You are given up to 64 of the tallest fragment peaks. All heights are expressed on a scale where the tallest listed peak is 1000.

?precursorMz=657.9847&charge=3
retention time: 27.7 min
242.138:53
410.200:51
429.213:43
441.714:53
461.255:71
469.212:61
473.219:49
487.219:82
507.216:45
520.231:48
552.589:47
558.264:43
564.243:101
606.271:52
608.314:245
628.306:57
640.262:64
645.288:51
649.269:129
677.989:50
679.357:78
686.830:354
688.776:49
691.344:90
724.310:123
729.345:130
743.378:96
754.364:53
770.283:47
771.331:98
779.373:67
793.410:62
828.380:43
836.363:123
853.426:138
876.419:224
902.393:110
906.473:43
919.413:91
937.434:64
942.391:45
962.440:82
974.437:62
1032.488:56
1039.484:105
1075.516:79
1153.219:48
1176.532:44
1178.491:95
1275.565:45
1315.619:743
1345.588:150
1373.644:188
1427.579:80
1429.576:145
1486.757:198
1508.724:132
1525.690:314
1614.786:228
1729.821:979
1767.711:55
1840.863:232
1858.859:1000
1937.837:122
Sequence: IEDELPVHYFTMAHNR (prob. 99%)
Modified residues: none
Elemental formula: C88H130N24O26S
Calculated mass: 1970.9309 Da
Mass error: +0.7 ppm
Share of listed intensity explained: 40%
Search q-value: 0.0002
Interpreted peaks: 628.306 -> y5, 729.345 -> y6, 876.419 -> y7, 1039.484 -> y8, 1176.532 -> y9, 686.830 -> y11^2+, 743.378 -> y12^2+, 1614.786 -> y13, 1729.821 -> y14, 1858.859 -> y15, 1840.863 -> y15-H2O

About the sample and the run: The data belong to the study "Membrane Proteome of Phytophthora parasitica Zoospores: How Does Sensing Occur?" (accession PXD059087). The sample originates from Phytophthora nicotianae. Sample details: material: zoospore flagella membrane fraction; time: zoospore stage; medium: V8 liquid medium, then 2% water agar for 7 days, zoospores released in water; extract: membrane-enriched (Mem-PER), SDS-PAGE gel band in-gel tryptic digest. The proteins were cleaved with trypsin. Instrument | timsTOF Pro.